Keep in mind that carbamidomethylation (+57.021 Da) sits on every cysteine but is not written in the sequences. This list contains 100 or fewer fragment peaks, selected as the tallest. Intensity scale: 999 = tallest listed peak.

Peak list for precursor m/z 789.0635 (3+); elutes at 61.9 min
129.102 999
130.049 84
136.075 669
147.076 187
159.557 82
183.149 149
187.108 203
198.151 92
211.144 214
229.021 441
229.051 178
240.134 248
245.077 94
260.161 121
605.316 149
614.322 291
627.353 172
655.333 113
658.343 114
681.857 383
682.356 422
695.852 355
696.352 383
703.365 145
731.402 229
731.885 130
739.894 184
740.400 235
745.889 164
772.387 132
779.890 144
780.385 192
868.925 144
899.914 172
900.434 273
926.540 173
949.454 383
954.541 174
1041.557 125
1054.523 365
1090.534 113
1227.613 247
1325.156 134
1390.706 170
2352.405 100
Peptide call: KEPIVGSTDYGKDEDSAEALLK
Confidence in the match: 60%
Measured neutral mass: 2364.169 Da
Fragment ions:
129.102	y1-18
136.075	Imm-Y
240.134	b2-18
695.852	b13^2
696.352	b13^2 M+1
899.914	y17^2
949.454	y18^2
1054.523	y20^2
1090.534	b10
1390.706	b13

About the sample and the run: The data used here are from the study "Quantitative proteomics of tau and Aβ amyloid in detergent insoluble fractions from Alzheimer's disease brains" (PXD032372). Biological source: Homo sapiens. The sample: material: frontal cortex; clinical group: Alzheimer's disease. Digestion enzyme: Lys-N. Instrument: Orbitrap Eclipse; fragmentation: HCD.